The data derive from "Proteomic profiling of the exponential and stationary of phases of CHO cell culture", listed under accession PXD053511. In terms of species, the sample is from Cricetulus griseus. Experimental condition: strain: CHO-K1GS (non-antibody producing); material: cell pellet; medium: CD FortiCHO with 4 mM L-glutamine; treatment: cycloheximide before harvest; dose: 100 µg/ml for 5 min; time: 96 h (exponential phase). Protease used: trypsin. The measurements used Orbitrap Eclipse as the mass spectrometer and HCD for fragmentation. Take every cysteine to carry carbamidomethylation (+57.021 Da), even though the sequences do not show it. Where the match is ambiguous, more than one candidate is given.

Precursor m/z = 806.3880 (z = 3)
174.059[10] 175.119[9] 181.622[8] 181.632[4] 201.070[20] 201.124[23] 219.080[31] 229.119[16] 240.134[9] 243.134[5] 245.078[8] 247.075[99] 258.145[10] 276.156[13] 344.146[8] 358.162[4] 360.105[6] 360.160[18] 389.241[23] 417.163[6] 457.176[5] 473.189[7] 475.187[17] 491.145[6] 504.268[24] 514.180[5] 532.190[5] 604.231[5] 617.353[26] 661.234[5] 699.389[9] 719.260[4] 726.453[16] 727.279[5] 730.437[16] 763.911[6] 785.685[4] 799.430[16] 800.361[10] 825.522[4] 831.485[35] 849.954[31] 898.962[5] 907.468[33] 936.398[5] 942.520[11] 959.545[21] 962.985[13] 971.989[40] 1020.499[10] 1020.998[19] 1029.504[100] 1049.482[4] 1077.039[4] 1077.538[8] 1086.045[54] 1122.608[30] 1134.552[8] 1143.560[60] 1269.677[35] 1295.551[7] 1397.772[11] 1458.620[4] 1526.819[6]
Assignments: 276.156: y2 +EK; 389.241: y3 +L; 504.268: y4 +D; 617.353: y5 +L; 730.437: y6 +L; 831.485: y7 +T; 959.545: y8 +Q; 1122.608: y9 +Y; 1269.677: y10 +F; 1397.772: y11 +K; 699.389: y11++; 1526.819: y12 +E; 763.911: y12++; 799.430: y13++ +A; 849.954: y14++ +T; 907.468: y15++ +D; 971.989: y16++ +E; 1029.504: y17++ +D; 1086.045: y18++ +I; 1143.560: y19++ +D; 247.075: b2 +MD; 360.160: b3 +I; 475.187: b4 +D; 604.231: b5 +E; 719.260: b6 +D; 1295.551: b11; 1458.620: b12 +Y; 258.145: y2-H2O; 942.520: y8-NH3; 898.962: y15-NH3++; 962.985: y16-H2O++; 1020.499: y17-H2O++; 1020.998: y17-NH3++; 1077.039: y18-H2O++; 1077.538: y18-NH3++; 1134.552: y19-H2O++; 457.176: b4-H2O; 219.080: a2; 201.124: int. DI-CO; 229.119: int. DI; 243.134: int. LE; 245.078: int. DE; 344.146: int. DID; 358.162: int. IDE; 360.105: int. DED; 417.163: int. EDTA; 473.189: int. DIDE
Putative peptide: MDIDEDTAEKFYQTLLDLEK - near certain
Molecular formula: C106H165N23O39S; Calculated monoisotopic mass: 2416.1356 Da; Mass error: +2.7 ppm; Cleavages seen: 18 of 19; Order not fixed by the main ion series: E19-K20